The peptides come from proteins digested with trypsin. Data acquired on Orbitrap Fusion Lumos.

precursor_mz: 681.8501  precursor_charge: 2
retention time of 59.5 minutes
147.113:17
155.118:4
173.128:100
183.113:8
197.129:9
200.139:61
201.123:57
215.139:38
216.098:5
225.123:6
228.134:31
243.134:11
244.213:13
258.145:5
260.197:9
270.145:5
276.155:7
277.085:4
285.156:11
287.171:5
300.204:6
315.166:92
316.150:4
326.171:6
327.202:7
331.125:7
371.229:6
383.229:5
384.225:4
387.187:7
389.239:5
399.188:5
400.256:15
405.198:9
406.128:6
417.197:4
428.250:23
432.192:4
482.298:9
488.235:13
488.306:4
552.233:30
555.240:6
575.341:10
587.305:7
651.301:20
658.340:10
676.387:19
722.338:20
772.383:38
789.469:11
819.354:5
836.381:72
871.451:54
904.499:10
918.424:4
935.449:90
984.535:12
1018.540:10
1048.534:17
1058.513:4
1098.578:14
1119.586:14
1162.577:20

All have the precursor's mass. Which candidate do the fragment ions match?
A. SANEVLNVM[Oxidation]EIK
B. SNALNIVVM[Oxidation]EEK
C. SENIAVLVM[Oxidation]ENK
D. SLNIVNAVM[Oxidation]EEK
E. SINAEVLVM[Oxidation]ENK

Choice D, SLNIVNAVM[Oxidation]EEK. Matches (b and y ions) = 3 for A, 5 for B, 2 for C, 13 for D and 5 for E.

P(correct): 99%
Ion assignments: y1 (147.113); a2 (173.128); b2-H2O (183.113); internal LN-CO (200.139); b2 (201.123); internal LN (228.134); y2-H2O (258.145); y2 (276.155); internal M[Oxidation]E (277.085); internal VNA (285.156); a3 (287.171); b3 (315.166); internal NIV (327.202); internal VNAV (384.225); y3-H2O (387.187); a4 (400.256); y3 (405.198); internal M[Oxidation]EE (406.128); b4 (428.250); internal NAVM[Oxidation] (432.192); y4-CH4SO (488.235); y4 (552.233); y5-CH4SO (587.305); y5 (651.301); y6-CH4SO (658.340); y6 (722.338); y7-CH4SO (772.383); y7-NH3 (819.354); y7 (836.381); y8-CH4SO (871.451); y8-NH3 (918.424); y8 (935.449); y9-CH4SO (984.535); y9 (1048.534); y10-CH4SO (1098.578); y10 (1162.577)